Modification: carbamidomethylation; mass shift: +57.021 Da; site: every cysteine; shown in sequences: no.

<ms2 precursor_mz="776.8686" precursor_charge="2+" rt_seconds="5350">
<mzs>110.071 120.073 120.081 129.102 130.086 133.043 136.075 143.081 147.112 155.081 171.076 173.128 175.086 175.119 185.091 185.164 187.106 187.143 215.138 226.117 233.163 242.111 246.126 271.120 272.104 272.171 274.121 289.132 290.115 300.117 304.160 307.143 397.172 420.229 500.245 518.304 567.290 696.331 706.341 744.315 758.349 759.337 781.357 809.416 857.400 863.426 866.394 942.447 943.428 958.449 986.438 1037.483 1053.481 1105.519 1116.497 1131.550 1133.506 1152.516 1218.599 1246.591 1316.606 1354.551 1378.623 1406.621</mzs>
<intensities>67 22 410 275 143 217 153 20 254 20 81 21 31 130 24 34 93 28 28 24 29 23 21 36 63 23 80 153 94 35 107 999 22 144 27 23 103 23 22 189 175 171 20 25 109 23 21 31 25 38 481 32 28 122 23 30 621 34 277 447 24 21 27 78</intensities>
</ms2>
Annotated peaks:
120.08,imm(F)
129.10,y1-H2O+
130.09,y1-NH3+
133.04,imm(C(cam))
147.11,y1+
187.11,a2+
246.13,int(IC-CO)
274.12,int(IC)
289.13,y2-H2O+
290.12,y2-NH3+
307.14,y2+
420.23,y3+
500.25,b4+
567.29,y4+
696.33,y5+
744.32,b6+
809.42,y6+
857.40,b7+
958.45,a8+
986.44,b8+
1053.48,y8+
1105.52,a9+
1133.51,b9+
1218.60,a10+
1246.59,b10+
1378.62,a11+
1406.62,b11+
Candidate peptides: {"DVEREDIEFICK": "high, 99%"}
PTMs: only the fixed ones
Calculated monoisotopic mass: 1551.7239 Da
Error: -0.8 ppm
Bonds covered: 7 of 11
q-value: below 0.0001
Protein: T-complex protein 1 subunit delta (Cct4, P80315)
Taxon: Mus musculus
Precursor neutral mass: 1551.723 Da
Order not fixed by the main ion series: D1-R4, E5-D6

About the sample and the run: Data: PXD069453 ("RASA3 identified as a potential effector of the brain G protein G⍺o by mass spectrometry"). Sample organism: Mus musculus. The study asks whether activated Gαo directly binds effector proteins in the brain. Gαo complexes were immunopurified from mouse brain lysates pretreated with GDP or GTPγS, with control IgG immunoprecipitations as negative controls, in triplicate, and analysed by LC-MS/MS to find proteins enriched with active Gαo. Protein cleavage by trypsin. Measured on Q Exactive Plus.